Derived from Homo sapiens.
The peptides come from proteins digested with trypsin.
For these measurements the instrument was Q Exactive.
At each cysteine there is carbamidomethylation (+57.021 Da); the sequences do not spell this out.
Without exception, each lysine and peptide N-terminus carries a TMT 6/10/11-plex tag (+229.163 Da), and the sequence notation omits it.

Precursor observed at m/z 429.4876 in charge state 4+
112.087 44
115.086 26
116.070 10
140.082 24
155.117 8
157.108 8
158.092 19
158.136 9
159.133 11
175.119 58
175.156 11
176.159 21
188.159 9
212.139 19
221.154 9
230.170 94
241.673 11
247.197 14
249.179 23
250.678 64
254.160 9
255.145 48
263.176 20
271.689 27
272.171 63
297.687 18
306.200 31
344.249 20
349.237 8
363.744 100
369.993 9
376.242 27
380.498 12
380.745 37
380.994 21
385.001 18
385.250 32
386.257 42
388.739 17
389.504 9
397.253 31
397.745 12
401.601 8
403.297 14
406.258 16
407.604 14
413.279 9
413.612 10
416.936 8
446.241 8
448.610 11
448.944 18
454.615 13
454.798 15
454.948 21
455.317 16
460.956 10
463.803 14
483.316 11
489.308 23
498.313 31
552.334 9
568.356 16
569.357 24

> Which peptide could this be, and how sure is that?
{"RRS(+79.97)LS(+79.97)PKPR": "99%"}

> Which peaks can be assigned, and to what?
112.087	imm. R-NH3
157.108	y1-H2O
158.092	y1-NH3
175.119	y1
230.170	intact tag
254.160	y2-H2O
255.145	y2-NH3
263.176	b2-NH3++
271.689	b2++
272.171	y2
306.200	b3-H3PO4++
363.744	y4++
446.241	b5-H3PO4++
454.798	y6-H3PO4++

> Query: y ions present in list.
y1, y2 and y4.

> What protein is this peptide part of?
Serine/threonine-protein kinase PRP4 homolog (PRP4K, Q13523), residues 352 to 360.